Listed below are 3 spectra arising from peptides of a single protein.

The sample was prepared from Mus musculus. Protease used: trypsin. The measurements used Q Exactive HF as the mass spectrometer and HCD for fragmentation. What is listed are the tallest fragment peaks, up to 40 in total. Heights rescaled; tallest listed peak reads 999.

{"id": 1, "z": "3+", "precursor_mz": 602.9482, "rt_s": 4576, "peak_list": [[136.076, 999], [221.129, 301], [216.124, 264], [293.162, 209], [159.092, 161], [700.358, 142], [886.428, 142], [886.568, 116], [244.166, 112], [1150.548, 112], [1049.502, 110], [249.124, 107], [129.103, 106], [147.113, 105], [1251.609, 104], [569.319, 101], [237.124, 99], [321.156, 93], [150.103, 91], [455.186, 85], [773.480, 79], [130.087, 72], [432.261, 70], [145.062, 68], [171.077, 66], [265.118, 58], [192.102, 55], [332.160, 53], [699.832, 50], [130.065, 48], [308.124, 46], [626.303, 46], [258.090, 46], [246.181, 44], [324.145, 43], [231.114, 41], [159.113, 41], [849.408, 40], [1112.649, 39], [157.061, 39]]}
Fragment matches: 147.113 y(1); 246.181 y(2); 432.261 y(3); 569.319 y(4); 700.358 y(5); 886.428 y(6); 1049.502 y(7); 1150.548 y(8); 1251.609 y(9); 626.303 y(9)++; 699.832 y(10)++; 145.062 b(2); 308.124 b(3); 129.103 y(1)-H2O; 130.087 y(1)-NH3; 221.129 int(TF-CO); 231.114 int(TF-H2O); 237.124 int(YT-CO); 249.124 int(TF); 265.118 int(YT); 324.145 int(HW); 455.186 int(WMH); 136.076 Imm-Y; 159.092 Imm-W
Best candidate: SGYTFTTYWMHWVK (confidence 0.99)

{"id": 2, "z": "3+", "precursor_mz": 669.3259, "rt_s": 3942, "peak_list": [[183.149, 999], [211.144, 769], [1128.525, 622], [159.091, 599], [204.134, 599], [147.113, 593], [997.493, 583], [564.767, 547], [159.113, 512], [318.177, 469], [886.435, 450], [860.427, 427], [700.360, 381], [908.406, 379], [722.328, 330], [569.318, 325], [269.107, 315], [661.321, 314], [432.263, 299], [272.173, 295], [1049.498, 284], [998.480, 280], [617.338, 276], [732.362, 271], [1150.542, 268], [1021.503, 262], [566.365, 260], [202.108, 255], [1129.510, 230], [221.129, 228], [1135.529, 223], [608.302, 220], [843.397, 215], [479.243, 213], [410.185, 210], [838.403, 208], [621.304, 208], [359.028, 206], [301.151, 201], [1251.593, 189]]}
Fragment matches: 147.113 y(1); 432.263 y(3); 569.318 y(4); 700.360 y(5); 886.435 y(6); 1049.498 y(7); 1150.542 y(8); 1251.593 y(9); 608.302 b(6); 479.243 b(9)++; 838.403 b(8)-H2O; 159.091 Imm-W
Best candidate: KASGYTFTTYWMHWVK (confidence 0.99)

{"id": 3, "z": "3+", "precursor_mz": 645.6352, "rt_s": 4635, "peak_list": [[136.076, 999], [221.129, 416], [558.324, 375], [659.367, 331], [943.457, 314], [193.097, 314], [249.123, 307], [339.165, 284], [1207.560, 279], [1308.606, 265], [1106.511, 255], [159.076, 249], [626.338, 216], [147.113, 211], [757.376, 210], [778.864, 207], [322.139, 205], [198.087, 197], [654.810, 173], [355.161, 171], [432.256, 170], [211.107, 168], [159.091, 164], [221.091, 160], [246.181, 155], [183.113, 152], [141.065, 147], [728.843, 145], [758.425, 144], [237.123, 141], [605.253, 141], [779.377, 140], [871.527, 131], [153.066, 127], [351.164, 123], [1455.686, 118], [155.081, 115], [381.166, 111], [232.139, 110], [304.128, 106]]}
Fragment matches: 147.113 y(1); 246.181 y(2); 432.256 y(3); 626.338 y(4); 757.376 y(5); 943.457 y(6); 1106.511 y(7); 1207.560 y(8); 1308.606 y(9); 654.810 y(9)++; 1455.686 y(10); 778.864 y(11)++; 159.076 b(2); 141.065 b(2)-H2O; 198.087 b(3)-H2O; 193.097 int(GY-CO); 221.091 int(GY); 221.129 int(TF-CO); 249.123 int(TF); 304.128 int(GYT-H2O); 322.139 int(GYT); 381.166 int(H[Carbamidomethyl]W); 136.076 Imm-Y; 159.091 Imm-W
Best candidate: ASGYTFTTYWMH[Carbamidomethyl]WVK (confidence 0.90)

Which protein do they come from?
ScFv 6H8 protein (scFv 6H8, Q7TQM2).

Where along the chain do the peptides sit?
KASGYTFTTYWMHWVK (23-38), ASGYTFTTYWMHWVK (24-38), SGYTFTTYWMHWVK (25-38).

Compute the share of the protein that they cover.
The protein has 243 residues and they cover 16 of them (7%).